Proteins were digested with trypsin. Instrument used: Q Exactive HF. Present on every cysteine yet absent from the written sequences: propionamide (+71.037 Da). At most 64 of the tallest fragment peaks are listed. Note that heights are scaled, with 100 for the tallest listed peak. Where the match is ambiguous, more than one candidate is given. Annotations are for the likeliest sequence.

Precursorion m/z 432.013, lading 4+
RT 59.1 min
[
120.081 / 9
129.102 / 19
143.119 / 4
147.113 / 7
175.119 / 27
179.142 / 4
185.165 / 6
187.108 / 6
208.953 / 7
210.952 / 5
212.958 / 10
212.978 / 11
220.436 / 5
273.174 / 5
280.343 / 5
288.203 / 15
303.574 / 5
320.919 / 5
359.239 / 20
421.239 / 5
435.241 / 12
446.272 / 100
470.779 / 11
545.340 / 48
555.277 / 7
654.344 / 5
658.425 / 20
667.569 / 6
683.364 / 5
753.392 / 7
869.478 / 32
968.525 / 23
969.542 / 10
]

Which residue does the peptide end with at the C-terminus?
Arginine (R)

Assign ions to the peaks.
175.12 = y1, 187.11 = b2, 273.17 = y5^2, 288.20 = y2, 359.24 = y3, 435.24 = b8^2, 446.27 = y4, 545.34 = y5, 555.28 = int. PTLNE, 654.34 = int. PTLNEV, 658.43 = y6, 869.48 = b8

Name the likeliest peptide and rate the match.
  VSKPTLNEVVIVSAIR	99%

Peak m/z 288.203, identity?
You are looking at y2 at m/z 288.203, which corresponds to the last 2 residues (IR), charge 1+.

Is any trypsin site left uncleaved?
There are none.